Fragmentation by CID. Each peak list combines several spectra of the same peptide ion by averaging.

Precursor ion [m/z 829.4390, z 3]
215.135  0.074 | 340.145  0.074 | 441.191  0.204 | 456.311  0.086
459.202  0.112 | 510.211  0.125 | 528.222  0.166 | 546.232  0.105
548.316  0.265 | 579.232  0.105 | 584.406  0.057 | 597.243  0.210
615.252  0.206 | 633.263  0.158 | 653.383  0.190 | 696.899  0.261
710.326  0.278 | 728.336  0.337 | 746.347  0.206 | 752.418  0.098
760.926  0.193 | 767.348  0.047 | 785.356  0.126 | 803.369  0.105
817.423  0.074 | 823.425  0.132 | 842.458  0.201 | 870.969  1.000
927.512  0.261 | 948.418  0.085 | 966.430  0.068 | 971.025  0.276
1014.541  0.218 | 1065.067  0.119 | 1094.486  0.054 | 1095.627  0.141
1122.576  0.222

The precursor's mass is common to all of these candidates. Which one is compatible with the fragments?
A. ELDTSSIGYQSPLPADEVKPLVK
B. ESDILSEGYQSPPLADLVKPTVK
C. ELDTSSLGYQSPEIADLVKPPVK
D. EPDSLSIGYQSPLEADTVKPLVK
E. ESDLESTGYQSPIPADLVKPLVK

The answer is A. b and y ions matched to peaks: 21 for A, 0 for B, 17 for C, 2 for D and 2 for E.

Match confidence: very strong
Matched peaks: 215.14 (a2), 340.15 (b3-H2O), 441.19 (b4-H2O), 456.31 (y4), 459.20 (b4), 528.22 (b5-H2O), 546.23 (b5), 548.32 (y10^2+), 584.41 (y5), 615.25 (b6-H2O), 633.26 (b6), 653.38 (y12^2+), 696.90 (y13^2+), 728.34 (b7-H2O), 746.35 (b7), 752.42 (y14-NH3^2+), 760.93 (y14^2+), 785.36 (b8-H2O), 803.37 (b8), 823.43 (parent-H2O^3+), 842.46 (y15^2+), 870.97 (y16^2+), 927.51 (y17^2+), 948.42 (b9-H2O), 966.43 (b9), 971.03 (y18^2+), 1014.54 (y19^2+), 1065.07 (y20^2+), 1094.49 (b10), 1095.63 (y10), 1122.58 (y21^2+)